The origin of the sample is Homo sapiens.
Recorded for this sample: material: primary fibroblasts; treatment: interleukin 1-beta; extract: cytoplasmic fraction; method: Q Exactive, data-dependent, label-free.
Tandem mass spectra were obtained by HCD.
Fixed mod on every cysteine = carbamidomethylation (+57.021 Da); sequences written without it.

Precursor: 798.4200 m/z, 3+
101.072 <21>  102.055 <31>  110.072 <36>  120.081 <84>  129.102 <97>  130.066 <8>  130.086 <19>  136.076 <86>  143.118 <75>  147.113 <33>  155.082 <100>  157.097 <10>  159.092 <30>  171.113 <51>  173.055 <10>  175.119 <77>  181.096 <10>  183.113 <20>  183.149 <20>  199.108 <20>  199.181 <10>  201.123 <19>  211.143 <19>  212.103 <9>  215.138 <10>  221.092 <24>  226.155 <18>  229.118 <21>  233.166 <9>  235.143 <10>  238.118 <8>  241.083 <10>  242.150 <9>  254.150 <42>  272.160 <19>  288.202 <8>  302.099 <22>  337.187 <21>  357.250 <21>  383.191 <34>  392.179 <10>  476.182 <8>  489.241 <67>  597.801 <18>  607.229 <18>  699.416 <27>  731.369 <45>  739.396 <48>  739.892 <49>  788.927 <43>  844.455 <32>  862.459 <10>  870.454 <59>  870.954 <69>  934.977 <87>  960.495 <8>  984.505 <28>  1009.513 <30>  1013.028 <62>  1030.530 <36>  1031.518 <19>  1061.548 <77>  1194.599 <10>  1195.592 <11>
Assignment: GLTPGVEYVYTIQVLRDGQER
Confidence in the match: 0.99
Mods: none | Formula: C106H169N29O34 | Error: -0.2 ppm | Protein: Fibronectin (FN1, P02751) | Position in protein: 1142-1162 | Species: Homo sapiens | Order taken from the database: G1-L2, Y10-D17, G18-E20
Interpreted peaks:
| m/z | ion |
|---|---|
| 101.072 | Q immonium |
| 102.055 | E immonium |
| 129.102 | GV-CO internal |
| 136.076 | Y immonium |
| 143.118 | a2 |
| 155.082 | PG internal |
| 157.097 | GV internal |
| 171.113 | b2 |
| 173.055 | DG internal |
| 175.119 | y1 |
| 181.096 | TP-H2O internal |
| 199.108 | TP internal |
| 201.123 | VE-CO internal |
| 215.138 | LT internal |
| 229.118 | VE internal |
| 242.150 | IQ internal |
| 254.150 | b3-H2O |
| 272.160 | b3 |
| 383.191 | PGVE internal |
| 392.179 | VEY internal |
| 489.241 | y4 |
| 739.396 | y12^2 |
| 739.892 | y12^2 iso1 |
| 788.927 | y13^2 |
| 870.454 | y14^2 |
| 870.954 | y14^2 iso1 |
| 934.977 | y15^2 |
| 984.505 | y16^2 |
| 1013.028 | y17^2 |
| 1061.548 | y18^2 |